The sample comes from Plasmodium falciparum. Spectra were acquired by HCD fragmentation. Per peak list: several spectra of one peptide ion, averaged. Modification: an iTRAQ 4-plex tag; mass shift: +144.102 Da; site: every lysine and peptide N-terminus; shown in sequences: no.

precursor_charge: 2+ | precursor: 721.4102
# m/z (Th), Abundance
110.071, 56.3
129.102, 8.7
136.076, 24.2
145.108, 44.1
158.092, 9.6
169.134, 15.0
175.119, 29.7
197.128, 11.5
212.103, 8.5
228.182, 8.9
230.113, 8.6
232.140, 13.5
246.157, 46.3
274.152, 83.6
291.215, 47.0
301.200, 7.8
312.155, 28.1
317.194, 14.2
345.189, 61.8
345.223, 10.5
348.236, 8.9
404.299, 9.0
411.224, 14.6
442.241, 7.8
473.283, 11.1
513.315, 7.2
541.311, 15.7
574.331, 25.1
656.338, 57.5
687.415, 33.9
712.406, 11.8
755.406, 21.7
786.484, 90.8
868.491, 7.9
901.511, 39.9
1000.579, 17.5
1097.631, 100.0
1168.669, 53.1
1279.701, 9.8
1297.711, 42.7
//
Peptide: EAPVDVLTQIGR
Estimated probability: 0.99
PTMs: only the fixed ones; Elemental formula: C60[13C]3H108N17[15N]O20; Calculated mass: 1440.8058 Da; Cleavages seen: 11 of 11
Assigned peaks:
  145.108 tag ion
  158.092 y1-NH3
  169.134 internal-PV-CO
  175.119 y1
  197.128 internal-PV
  212.103 internal-TQ-H2O
  230.113 internal-TQ
  232.140 y2
  246.157 a1
  274.152 b1
  312.155 internal-PVD
  317.194 a2
  345.189 b2
  345.223 y3
  411.224 internal-PVDV
  442.241 b3
  473.283 y4
  513.315 a4
  541.311 b4
  574.331 y5
  656.338 b5
  687.415 y6
  712.406 p-H2O(2+)
  755.406 b6
  786.484 y7
  868.491 b7
  901.511 y8
  1000.579 y9
  1168.669 y11